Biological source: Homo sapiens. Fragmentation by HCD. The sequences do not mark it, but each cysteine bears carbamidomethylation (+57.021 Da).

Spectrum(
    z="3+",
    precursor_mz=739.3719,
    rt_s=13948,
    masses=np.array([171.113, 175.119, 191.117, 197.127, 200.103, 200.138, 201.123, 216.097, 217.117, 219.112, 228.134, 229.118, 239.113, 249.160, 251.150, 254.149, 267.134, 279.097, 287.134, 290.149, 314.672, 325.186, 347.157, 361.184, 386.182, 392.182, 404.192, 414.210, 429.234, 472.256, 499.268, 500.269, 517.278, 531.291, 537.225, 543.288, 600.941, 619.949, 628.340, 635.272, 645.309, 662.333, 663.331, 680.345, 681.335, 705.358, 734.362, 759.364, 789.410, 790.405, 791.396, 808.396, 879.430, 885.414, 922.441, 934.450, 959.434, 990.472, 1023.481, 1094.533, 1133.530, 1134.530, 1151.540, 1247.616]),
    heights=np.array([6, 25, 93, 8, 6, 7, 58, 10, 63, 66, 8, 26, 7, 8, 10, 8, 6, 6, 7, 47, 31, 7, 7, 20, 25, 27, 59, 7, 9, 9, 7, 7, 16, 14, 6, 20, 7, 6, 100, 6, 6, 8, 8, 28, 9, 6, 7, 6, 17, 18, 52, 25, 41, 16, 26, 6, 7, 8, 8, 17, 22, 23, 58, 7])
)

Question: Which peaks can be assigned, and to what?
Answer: [(267.134, "y2 +TF"), (404.192, "y3 +H"), (517.278, "y4 +L"), (680.345, "y5 +Y"), (808.396, "y6 +Q"), (879.430, "y7 +A"), (1094.533, "y9 +SQ"), (1151.540, "y10 +G"), (219.112, "b2 +AF"), (290.149, "b3 +A"), (361.184, "b4 +A"), (789.410, "b8"), (386.182, "y3-H2O"), (499.268, "y4-H2O"), (662.333, "y5-H2O"), (990.472, "y8-NH3"), (1133.530, "y10-H2O"), (1134.530, "y10-NH3"), (1247.616, "y11-NH3"), (705.358, "y12-H2O 2+"), (543.288, "b6-H2O"), (934.450, "b9-H2O"), (191.117, "a2"), (171.113, "internal-IG"), (200.103, "internal-QA"), (201.123, "internal-SL"), (216.097, "internal-SQ"), (229.118, "internal-LD"), (239.113, "internal-HT"), (251.150, "internal-LH"), (279.097, "internal-DY"), (287.134, "internal-SQA"), (392.182, "internal-LDY"), (414.210, "internal-YLH"), (429.234, "internal-SLLD")]

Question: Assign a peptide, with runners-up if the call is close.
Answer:
1) AFAASLLDYIGSQAQYLHTF: near certain, 99%

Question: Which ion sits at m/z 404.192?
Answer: Peak at m/z 404.192, assigned y3: the last 3 residues (HTF), charge 1+.